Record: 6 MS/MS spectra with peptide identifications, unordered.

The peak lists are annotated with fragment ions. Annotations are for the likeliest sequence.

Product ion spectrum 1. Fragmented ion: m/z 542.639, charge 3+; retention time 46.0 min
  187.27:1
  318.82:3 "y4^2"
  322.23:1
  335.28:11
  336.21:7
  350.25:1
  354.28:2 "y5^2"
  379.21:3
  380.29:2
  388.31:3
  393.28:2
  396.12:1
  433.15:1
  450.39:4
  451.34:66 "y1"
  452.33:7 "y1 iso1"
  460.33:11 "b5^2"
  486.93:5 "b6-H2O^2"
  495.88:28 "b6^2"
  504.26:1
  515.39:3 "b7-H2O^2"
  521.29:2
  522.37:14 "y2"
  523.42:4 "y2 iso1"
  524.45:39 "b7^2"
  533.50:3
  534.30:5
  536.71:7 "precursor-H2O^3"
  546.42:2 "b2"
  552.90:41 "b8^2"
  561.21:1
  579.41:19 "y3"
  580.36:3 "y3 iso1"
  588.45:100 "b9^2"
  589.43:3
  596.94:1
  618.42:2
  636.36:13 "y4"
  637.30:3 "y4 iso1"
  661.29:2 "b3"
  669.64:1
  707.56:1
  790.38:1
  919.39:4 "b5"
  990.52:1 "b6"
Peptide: [TMTpro]-QLDEEAGGAK[TMTpro]
Assignment confidence: 99%
Mods: a TMTpro tag on the N-terminus and a TMTpro tag on K10
Formula: C57[13C]14H118N14[15N]4O24
Backbone bonds with an ion: 7 of 9
Species: Homo sapiens
Residues the ladder does not order: Q1-L2

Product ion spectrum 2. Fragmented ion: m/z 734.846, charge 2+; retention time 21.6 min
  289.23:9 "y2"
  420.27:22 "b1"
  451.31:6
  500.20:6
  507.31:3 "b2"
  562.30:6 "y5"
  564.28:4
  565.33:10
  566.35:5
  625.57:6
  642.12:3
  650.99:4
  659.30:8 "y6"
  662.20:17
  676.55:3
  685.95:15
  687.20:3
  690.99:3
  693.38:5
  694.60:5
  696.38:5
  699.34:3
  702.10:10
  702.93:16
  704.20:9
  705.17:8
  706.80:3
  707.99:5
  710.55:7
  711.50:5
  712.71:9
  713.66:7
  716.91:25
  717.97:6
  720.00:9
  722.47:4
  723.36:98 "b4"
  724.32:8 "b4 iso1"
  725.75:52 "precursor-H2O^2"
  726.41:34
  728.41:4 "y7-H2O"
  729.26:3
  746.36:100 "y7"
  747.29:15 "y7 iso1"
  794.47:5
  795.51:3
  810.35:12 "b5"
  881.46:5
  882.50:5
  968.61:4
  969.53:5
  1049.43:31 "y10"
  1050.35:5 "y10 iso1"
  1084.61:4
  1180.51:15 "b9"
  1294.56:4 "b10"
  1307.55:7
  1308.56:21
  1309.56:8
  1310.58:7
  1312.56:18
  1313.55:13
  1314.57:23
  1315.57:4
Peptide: [TMTpro]-DSTDSPGSENR
Assignment confidence: 99%
Mods: a TMTpro tag on the N-terminus
Formula: C51[13C]7H94N16[15N]2O26
Backbone bonds with an ion: 7 of 10
Species: Homo sapiens
Residues the ladder does not order: T3-D4, G7-E9

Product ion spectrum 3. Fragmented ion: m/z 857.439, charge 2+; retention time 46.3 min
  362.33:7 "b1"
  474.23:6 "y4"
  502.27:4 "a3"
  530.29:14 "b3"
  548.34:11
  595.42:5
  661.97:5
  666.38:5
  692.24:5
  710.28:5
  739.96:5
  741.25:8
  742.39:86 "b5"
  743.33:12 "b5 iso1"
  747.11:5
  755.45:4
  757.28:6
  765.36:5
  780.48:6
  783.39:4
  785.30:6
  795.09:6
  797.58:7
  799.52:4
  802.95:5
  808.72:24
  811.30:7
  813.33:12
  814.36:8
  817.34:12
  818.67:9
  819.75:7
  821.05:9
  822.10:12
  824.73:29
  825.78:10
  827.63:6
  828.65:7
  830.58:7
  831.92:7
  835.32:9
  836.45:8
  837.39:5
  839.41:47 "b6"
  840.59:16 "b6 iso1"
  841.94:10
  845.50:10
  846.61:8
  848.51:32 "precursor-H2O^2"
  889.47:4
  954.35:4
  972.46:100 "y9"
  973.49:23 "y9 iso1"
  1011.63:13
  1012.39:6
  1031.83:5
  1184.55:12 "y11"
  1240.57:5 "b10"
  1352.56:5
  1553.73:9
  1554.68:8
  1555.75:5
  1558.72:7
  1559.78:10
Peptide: [TMTpro]-GPAPDPSAQDELGR
Assignment confidence: 90%
Mods: a TMTpro tag on the N-terminus
Formula: C66[13C]7H117N19[15N]2O26
Backbone bonds with an ion: 5 of 13
Species: Homo sapiens
Residues the ladder does not order: P2-A3, P4-D5, S7-D10, E11-R14

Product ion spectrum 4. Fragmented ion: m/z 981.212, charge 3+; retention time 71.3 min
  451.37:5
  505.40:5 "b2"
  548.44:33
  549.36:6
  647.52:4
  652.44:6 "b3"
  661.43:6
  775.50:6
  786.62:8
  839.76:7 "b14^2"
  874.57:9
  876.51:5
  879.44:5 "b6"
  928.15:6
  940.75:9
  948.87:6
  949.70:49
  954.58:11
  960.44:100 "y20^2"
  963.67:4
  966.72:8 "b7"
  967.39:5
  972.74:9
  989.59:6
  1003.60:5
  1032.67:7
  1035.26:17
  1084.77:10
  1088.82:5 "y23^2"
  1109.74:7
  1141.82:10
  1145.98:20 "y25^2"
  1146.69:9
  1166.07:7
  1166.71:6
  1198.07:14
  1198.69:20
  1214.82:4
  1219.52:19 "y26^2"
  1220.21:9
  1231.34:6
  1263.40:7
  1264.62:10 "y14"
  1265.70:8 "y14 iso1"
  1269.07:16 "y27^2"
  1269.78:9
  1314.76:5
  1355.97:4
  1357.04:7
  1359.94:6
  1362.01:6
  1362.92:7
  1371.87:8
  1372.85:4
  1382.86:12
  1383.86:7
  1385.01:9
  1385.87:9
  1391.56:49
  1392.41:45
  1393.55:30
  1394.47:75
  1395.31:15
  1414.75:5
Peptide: [TMTpro]-TVFGGLSGPATTQRPGLSPALGGPGVSR
Assignment confidence: 90%
Mods: a TMTpro tag on the N-terminus
Formula: C123[13C]7H214N36[15N]2O39
Backbone bonds with an ion: 8 of 27
Species: Homo sapiens
Residues the ladder does not order: P9-R14, P15-R28

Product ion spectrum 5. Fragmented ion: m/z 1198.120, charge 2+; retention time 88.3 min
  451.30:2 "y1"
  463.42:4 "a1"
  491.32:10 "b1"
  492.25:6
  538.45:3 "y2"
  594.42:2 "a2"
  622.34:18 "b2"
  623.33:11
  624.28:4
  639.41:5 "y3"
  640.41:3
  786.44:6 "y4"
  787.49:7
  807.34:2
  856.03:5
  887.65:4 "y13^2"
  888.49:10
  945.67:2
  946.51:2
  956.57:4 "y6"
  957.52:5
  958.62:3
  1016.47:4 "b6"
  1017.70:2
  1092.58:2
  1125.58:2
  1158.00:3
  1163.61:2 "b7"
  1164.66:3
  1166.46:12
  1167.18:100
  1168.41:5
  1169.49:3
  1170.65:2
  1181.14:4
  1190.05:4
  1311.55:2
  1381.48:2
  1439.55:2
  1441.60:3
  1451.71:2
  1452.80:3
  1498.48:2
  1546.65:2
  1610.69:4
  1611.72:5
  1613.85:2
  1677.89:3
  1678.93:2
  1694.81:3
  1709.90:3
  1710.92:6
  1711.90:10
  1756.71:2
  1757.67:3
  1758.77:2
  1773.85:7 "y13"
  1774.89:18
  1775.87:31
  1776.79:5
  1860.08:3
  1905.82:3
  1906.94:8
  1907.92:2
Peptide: [TMTpro]-WMPPEAFM[Oxidation]EGIFTSK[TMTpro]
Assignment confidence: 99%
Mods: a TMTpro tag on the N-terminus, oxidation on M8 and a TMTpro tag on K15
Formula: C99[13C]14H169N19[15N]4O29S2
Backbone bonds with an ion: 9 of 14
Species: Homo sapiens
Residues the ladder does not order: P3-A6, M8-E9, G10-I11

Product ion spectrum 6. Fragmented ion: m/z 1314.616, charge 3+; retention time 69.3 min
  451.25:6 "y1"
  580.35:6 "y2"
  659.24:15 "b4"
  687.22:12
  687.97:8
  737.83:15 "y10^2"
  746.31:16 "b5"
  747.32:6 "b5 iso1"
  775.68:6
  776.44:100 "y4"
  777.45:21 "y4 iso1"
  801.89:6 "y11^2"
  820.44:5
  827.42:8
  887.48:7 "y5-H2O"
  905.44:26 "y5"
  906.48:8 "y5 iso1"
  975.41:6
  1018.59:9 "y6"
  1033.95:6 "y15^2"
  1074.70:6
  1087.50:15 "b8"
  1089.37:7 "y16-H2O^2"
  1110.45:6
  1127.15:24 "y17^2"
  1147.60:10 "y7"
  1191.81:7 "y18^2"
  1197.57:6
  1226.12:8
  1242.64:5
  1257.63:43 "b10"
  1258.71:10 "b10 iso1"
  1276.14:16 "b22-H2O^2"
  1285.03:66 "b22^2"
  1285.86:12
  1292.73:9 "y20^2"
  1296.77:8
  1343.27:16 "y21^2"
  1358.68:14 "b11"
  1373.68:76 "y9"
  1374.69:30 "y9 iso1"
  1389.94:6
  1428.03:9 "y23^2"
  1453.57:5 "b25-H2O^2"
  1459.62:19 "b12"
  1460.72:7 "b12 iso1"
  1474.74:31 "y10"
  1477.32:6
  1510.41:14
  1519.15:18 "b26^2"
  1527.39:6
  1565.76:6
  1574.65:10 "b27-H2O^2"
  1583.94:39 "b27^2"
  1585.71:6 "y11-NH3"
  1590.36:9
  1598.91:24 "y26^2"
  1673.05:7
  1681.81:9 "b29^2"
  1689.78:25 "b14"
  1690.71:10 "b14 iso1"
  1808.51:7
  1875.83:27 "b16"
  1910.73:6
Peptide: [TMTpro]-GPAESPDEGITTTEGEGEC[Methylthio]EQTPEELEPVEK[TMTpro]
Assignment confidence: 99%
Mods: a TMTpro tag on the N-terminus, methylthio (MMTS) blocking on C19 and a TMTpro tag on K31
Formula: C152[13C]14H263N35[15N]4O66S2
Backbone bonds with an ion: 18 of 30
Species: Homo sapiens
Residues the ladder does not order: G1-E4, P6-E8, G9-I10, G15-E16, G17-E20, P23-E24, P28-V29

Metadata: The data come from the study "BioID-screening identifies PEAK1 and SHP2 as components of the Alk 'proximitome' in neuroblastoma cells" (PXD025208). The material is from Homo sapiens. The sample was digested using trypsin. MS2 spectra: CID, acquired on Orbitrap Fusion Lumos. Expect fragment mass errors of up to 0.5 m/z.